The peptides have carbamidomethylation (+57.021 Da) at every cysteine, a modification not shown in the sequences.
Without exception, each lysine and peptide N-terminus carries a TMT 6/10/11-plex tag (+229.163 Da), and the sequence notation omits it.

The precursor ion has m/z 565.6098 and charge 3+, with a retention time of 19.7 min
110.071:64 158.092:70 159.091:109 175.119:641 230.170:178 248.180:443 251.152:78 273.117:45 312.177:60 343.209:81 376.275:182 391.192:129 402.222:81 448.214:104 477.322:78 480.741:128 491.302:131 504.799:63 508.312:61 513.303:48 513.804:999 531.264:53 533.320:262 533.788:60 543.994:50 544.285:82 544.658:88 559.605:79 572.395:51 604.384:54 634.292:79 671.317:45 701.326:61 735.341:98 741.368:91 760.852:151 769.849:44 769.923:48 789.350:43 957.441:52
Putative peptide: RDGCLETWSADR
Probability: 0.90
PTMs: only the fixed ones
Chemical formula: C67[13C]4H112N21[15N]O24S
Monoisotopic mass: 1693.8045 Da
Precursor error: +1.8 ppm
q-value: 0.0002
Precursor neutral mass: 1693.808 Da
Fragment assignments: y1-NH3 at 158.092, imm(W) at 159.091, y1 at 175.119, cleaved tag at 230.170, b2²⁺ at 251.152, y2-NH3 at 273.117, y4 at 448.214, b6²⁺ at 480.741, b7²⁺ at 531.264, precursor-H2O³⁺ at 559.605, y5 at 634.292, b4-NH3 at 701.326, y6 at 735.341, b11²⁺ at 760.852

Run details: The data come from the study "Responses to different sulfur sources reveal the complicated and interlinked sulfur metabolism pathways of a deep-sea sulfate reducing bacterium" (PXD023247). organism=Oceanidesulfovibrio marinus. Conditions of this sample: run type: fraction series; strain: CS1; material: cells. Cleavage enzyme: trypsin. Acquisition: HCD on Q Exactive Plus.